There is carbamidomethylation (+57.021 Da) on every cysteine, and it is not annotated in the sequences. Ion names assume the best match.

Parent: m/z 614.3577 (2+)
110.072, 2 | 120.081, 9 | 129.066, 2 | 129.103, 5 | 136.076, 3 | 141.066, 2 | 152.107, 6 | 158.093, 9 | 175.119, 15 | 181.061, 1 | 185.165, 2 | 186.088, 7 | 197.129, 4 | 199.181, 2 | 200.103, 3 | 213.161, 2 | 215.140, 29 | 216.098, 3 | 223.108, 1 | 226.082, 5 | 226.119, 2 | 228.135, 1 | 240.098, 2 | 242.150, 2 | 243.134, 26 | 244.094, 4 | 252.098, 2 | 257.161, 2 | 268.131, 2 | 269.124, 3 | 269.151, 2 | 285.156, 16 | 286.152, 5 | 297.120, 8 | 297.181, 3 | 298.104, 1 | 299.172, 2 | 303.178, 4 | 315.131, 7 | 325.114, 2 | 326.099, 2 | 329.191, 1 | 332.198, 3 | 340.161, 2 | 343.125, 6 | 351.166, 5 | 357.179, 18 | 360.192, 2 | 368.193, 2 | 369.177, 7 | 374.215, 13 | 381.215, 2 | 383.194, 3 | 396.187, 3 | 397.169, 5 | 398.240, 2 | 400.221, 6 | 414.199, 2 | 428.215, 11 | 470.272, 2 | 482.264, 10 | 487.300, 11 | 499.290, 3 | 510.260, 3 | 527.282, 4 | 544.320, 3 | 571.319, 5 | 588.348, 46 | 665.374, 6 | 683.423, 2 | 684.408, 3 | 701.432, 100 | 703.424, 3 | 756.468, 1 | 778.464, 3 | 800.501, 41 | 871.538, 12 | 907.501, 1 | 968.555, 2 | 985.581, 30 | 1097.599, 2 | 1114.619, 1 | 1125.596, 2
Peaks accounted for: y1-17 = 158.093; y1 = 175.119; int. VI-28 = 185.165; int. NA = 186.088; int. AQ = 200.103; int. VI = 213.161; a2 = 215.140; int. EN-28 = 216.098; int. EN-18 = 226.082; b2 = 243.134; int. EN = 244.094; int. NAV = 285.156; y2-17 = 286.152; int. ENA-18 = 297.120; y2 = 303.178; int. ENA = 315.131; b3 = 357.179; y3 = 374.215; int. NAVI = 398.240; a4 = 400.221; int. ENAV = 414.199; b4 = 428.215; y4-17 = 470.272; y4 = 487.300; a5 = 499.290; b5-17 = 510.260; b5 = 527.282; y5-17 = 571.319; y5 = 588.348; y6-18 = 683.423; y6-17 = 684.408; y6 = 701.432; y7 = 800.501; y8 = 871.538; y9-17 = 968.555; y9 = 985.581; y10-17 = 1097.599; y10 = 1114.619
Rank 1: LENAVITLAQR, probability 99%
Modified residues: none
Elemental formula: C53H94N16O17
Error: +2.1 ppm
Matched intensity: 78%
Neutral mass: 1226.701 Da

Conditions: The sample was obtained from Homo sapiens. MS/MS fragmentation: HCD.